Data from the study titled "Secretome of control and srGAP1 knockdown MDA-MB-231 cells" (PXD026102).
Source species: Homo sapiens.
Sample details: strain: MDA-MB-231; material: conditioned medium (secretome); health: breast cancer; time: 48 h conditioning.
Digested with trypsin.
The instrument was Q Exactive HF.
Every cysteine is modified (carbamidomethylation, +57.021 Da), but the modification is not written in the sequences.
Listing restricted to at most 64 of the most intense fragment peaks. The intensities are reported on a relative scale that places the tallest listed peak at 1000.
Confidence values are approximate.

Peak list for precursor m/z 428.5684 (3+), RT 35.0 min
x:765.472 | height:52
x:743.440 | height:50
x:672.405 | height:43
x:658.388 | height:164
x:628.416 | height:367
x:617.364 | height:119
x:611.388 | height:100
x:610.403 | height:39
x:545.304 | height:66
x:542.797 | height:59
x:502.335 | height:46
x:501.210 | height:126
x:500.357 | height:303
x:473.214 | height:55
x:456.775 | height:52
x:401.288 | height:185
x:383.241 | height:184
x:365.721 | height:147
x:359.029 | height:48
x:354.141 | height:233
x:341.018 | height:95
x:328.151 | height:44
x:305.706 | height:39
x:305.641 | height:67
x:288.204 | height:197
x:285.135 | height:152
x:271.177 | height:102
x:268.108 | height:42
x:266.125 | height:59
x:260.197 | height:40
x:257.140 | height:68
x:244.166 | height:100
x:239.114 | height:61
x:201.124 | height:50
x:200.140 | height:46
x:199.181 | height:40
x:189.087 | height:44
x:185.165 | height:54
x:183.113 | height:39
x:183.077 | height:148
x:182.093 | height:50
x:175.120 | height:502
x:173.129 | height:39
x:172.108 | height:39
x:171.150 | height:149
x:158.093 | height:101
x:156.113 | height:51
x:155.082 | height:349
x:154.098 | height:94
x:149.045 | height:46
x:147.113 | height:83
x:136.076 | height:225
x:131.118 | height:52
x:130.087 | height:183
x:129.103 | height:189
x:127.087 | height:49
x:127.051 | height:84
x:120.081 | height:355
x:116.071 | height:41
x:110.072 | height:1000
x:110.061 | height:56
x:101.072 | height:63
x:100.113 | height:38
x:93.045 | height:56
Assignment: QAGDFHQVIIR
Certainty: 99%
Modifications: none
Elemental formula: C57H90N18O16
Monoisotopic mass: 1282.6782 Da
Error: +4.0 ppm
Intensity explained: 58%
Backbone bonds with an ion: 8 of 10
From protein: Probable serine carboxypeptidase CPVL (CPVL, Q9H3G5)
Protein's organism: Homo sapiens
Order not fixed by the main ion series: Q1-A2, G3-D4
Explained peaks:
- a1, 101.072
- Imm-H, 110.072
- Imm-F, 120.081
- y1-17, 158.093
- a2, 172.108
- y1, 175.120
- b2-18, 182.093
- b2-17, 183.077
- b3-18, 239.114
- int FH-28, 257.140
- int HQ, 266.125
- y2-17, 271.177
- int FH, 285.135
- y2, 288.204
- b4-18, 354.141
- y6^2+, 383.241
- y3, 401.288
- y7^2+, 456.775
- y4, 500.357
- b5-18, 501.210
- y9^2+, 542.797
- y5-17, 611.388
- y5, 628.416
- y6, 765.472